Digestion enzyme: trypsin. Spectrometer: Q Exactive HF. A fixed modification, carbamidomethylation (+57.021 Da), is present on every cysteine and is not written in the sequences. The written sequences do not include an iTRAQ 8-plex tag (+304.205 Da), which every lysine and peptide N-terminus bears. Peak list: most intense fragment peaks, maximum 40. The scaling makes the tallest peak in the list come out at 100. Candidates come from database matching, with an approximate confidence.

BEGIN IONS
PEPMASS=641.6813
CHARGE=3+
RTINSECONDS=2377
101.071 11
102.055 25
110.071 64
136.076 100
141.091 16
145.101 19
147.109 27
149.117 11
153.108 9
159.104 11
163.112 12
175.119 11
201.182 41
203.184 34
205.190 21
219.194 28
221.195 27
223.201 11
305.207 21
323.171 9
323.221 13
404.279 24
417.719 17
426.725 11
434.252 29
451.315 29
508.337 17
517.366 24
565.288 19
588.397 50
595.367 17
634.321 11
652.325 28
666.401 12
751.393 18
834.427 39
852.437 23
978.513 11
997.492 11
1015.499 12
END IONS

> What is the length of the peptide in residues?
12 residues.

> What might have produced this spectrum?
EMSVTYIEASGK (0.99)

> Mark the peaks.
ion	m/z
E immonium	102.055
Y immonium	136.076
b1+	434.252
y1+	451.315
y2+	508.337
b2+	565.288
y3+	595.367
b3-H2O+	634.321
b3+	652.325
y4+	666.401
b4+	751.393
b5-H2O+	834.427
b5+	852.437
b6-H2O+	997.492
b6+	1015.499

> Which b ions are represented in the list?
b1, b2, b3, b4, b5 and b6.

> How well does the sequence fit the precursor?
The theoretical value, m/z 641.6833, yields a relative error of -3.1 ppm.